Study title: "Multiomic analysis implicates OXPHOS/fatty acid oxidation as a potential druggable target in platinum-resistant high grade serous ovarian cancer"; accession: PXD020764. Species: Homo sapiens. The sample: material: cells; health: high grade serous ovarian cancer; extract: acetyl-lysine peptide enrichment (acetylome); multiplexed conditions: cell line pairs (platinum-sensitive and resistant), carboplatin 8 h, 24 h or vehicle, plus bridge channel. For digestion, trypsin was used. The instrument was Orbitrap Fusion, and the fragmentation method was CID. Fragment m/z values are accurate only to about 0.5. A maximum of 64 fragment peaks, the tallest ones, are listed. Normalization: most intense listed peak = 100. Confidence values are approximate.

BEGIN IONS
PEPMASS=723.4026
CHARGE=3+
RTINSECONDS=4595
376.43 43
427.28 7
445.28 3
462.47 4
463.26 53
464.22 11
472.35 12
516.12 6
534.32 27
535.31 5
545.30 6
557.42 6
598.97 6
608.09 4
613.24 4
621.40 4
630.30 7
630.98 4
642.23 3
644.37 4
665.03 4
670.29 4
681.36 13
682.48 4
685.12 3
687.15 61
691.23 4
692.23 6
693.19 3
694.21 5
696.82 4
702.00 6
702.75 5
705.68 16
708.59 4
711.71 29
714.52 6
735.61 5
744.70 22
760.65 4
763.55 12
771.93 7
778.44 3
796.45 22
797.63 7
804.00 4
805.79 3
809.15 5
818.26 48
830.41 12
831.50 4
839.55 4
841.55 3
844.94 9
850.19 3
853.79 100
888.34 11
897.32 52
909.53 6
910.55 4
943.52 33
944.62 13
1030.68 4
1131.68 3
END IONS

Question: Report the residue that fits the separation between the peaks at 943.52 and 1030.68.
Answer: Gap 87.16: serine (S), residue mass 87.03.

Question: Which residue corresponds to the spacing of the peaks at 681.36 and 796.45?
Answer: With a residue mass of 115.03, aspartate (D) matches the gap of 115.09.

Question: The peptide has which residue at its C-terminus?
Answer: It is lysine (K).

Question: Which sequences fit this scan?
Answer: (tmt)-SQNTK(ac)ISTQLDFASK(tmt)
Match confidence: very strong, 99%

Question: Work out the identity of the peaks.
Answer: 853.79 is b13^2+; 687.15 is b10^2+; 463.26 is y2; 897.32 is b14^2+; 818.26 is b12^2+; 376.43 is y1; 943.52 is b6; 534.32 is y3; 796.45 is y5; 744.70 is b11^2+; 681.36 is y4; 944.62 is b6 M+1; 472.35 is b6^2+; 830.41 is b5; 888.34 is b14-H2O^2+ or b14-NH3^2+; 464.22 is y2 M+1; 844.94 is b13-NH3^2+ or b13-H2O^2+; 797.63 is y5 M+1; 630.30 is b9^2+; 909.53 is y6; 535.31 is y3 M+1; 831.50 is b5 M+1; 910.55 is y6 M+1; 1030.68 is b7; 682.48 is y4 M+1; 778.44 is y5-H2O; 1131.68 is b8

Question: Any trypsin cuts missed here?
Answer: The peptide contains none.

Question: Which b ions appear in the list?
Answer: b5, b6, b7, b8, b9, b10, b11, b12, b13 and b14.

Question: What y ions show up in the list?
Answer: y1, y2, y3, y4, y5 and y6.

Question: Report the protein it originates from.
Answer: Nucleoprotein TPR (TPR, P12270), residues 709 to 723.